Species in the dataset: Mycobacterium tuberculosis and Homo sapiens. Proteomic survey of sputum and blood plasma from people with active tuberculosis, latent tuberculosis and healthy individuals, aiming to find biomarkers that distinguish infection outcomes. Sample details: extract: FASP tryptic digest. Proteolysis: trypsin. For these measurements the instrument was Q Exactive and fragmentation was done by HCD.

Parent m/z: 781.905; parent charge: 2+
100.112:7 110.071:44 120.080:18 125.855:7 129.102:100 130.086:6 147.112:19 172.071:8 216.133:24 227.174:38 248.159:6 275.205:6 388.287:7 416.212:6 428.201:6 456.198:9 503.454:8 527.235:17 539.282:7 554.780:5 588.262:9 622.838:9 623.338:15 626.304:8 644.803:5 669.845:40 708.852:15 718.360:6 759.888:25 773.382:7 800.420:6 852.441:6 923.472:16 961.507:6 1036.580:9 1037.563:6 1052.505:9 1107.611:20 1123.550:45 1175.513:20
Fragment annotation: 147.11 = y(1) +K | 275.21 = y(2) +K | 388.29 = y(3) +L | 1036.58 = y(8) | 1107.61 = y(9) +A | 622.84 = y(10)^2 +H | 172.07 = b(2) +GN | 456.20 = b(4) +FH | 527.24 = b(5) +A | 626.30 = b(6) +V | 1175.51 = b(10) | 588.26 = b(10)^2 | 644.80 = b(11)^2 +L | 708.85 = b(12)^2 +K | 129.10 = y(1)-H2O | 130.09 = y(1)-NH3 | 428.20 = a(4) | 773.38 = precursor-NH3^2 | 110.07 = immonium H | 120.08 = immonium F
Shortlist:
* GNFHAVYRDDLKK | firm
Chemical formula: C70H107N21O20
Calculated mass: 1561.8001 Da
Bonds covered: 8 of 12
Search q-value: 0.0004
Source protein: Protein S100-A8 (S100A8, P05109)
Organism: Homo sapiens
Measured neutral mass: 1561.795 Da